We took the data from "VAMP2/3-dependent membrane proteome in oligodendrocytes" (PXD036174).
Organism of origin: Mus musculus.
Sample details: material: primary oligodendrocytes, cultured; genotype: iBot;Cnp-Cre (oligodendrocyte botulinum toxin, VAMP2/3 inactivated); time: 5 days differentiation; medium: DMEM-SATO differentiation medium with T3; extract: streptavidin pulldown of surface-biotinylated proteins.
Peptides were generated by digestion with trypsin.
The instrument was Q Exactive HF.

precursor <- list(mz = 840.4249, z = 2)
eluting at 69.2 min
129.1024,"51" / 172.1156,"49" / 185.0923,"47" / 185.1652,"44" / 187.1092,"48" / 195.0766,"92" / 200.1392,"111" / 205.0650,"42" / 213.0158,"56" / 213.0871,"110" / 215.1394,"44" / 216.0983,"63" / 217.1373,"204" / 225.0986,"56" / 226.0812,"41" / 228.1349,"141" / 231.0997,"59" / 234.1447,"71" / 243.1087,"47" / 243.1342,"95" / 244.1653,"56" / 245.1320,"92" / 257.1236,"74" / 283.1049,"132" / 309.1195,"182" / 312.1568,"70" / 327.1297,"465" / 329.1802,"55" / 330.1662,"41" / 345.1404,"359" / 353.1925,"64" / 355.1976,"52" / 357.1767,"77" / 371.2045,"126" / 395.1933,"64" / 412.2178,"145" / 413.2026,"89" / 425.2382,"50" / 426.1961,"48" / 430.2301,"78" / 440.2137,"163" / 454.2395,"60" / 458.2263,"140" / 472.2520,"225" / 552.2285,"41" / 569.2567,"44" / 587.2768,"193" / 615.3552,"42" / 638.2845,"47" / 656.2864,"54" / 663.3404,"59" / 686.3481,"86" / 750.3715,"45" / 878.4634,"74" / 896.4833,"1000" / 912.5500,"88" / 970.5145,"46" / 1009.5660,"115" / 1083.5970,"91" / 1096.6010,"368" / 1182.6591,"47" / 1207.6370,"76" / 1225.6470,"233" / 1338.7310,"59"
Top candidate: EKAEEVLMQSEMKK
Match probability: 0.90
Alternative assignments: none
Modified residues: none | Elemental formula: C70H122N18O25S2 | Matched intensity: 13% | Cleavages seen: 5 of 13 | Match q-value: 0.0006 | Source protein: Caprin-2 (Caprin2, Q05A80) | Organism: Mus musculus | Measured neutral mass: 1678.835 Da | Order not fixed by the main ion series: E1-A3, L7-M8, Q9-K14
Identified fragments:
* 750.3715 = y6+
* 329.1802 = b3+
* 458.2263 = b4+
* 587.2768 = b5+
* 686.3481 = b6+
* 129.1024 = y1-H2O+
* 312.1568 = b3-NH3+
* 440.2137 = b4-H2O+
* 569.2567 = b5-H2O+
* 430.2301 = a4+